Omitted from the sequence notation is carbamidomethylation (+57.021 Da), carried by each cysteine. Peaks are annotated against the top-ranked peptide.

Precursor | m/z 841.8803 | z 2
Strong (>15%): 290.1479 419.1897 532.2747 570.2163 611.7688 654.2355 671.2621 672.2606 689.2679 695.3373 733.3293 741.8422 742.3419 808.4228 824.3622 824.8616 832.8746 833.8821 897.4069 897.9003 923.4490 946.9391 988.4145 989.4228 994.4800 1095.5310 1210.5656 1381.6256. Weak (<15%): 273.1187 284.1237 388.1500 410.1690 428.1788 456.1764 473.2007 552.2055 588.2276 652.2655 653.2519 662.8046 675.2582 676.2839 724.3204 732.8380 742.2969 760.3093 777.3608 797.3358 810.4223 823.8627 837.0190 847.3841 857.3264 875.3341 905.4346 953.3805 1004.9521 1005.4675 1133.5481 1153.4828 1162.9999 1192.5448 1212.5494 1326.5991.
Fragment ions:
532.2747: y4
695.3373: y5
923.4490: y7
1095.5310: y9
994.4800: y8
808.4228: y6
733.3293: y13-NH3²⁺
419.1897: y3
742.3419: y13²⁺ M+1
741.8422: y13²⁺
832.8746: precursor-H2O²⁺
1210.5656: y10
570.2163: b6-H2O
290.1479: y2
671.2621: b7-H2O
1381.6256: y12
988.4145: b10
689.2679: b7
732.8380: y13-H2O²⁺
588.2276: b6
284.1237: b3-H2O
456.1764: b5-NH3
857.3264: b9-H2O
388.1500: internal TGND
777.3608: y14²⁺
1192.5448: y10-H2O
760.3093: b8
273.1187: y2-NH3
662.8046: y11²⁺
742.2969: b8-H2O
473.2007: b5
905.4346: y7-H2O
875.3341: b9
Likeliest peptide: EATGNDTADLYLEDR
Confidence: 99%
Mods: none | Chemical formula: C69H107N19O30 | Theoretical neutral mass: 1681.7431 Da | Mass error: +1.7 ppm | Explained intensity: 68% | Cleavages seen: 13 of 14 | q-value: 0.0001 | Observed mass: 1681.746 Da | Residues the ladder does not order: D14-R15

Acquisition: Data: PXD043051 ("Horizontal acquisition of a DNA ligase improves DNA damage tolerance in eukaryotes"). Sample source (organism): Adineta vaga. Bdelloid rotifer Adineta vaga was exposed to X-ray radiation and its soluble proteome was compared with non-irradiated animals at several times after irradiation. The aim was to find proteins induced by ionizing radiation, such as a horizontally acquired DNA ligase. The sample: material: whole animal soluble protein extract. Digestion protease: trypsin. Acquired on timsTOF Pro.